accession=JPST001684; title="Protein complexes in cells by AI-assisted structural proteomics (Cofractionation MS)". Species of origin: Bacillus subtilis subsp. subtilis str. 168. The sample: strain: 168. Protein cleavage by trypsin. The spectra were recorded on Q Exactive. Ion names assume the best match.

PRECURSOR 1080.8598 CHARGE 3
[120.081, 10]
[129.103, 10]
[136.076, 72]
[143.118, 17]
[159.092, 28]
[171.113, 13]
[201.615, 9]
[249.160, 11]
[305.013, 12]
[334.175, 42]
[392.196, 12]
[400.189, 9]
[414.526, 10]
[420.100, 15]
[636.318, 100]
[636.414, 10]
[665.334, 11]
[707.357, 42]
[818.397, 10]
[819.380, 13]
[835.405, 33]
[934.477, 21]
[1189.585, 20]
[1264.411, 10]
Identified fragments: 392.196 (y4) | 636.318 (y6 +PF) | 707.357 (y7 +A) | 835.405 (y8 +Q) | 934.477 (y9 +V) | 1189.585 (y12 +PSA) | 171.113 (b2 +GI) | 334.175 (b3 +Y) | 129.103 (y1-H2O) | 818.397 (y8-NH3) | 143.118 (a2) | 120.081 (imm(F)) | 136.076 (imm(Y)) | 159.092 (imm(W))
Proposed sequence: GIYISENLEYGIIGWNDGGPSAVQAPFGGMK
Confidence: good
Monoisotopic mass: 3239.5598 Da
Precursor mass error: -0.7 ppm
Backbone bonds with an ion: 8 of 30
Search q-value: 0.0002
Protein: Succinate-semialdehyde dehydrogenase [NADP(+)] (gabD, P94428)
Position in protein: 406-436
Organism: Bacillus subtilis
Observed mass: 3239.558 Da
Order not fixed by the main ion series: G1-I2, I4-G19, P20-A22, P26-F27, G28-K31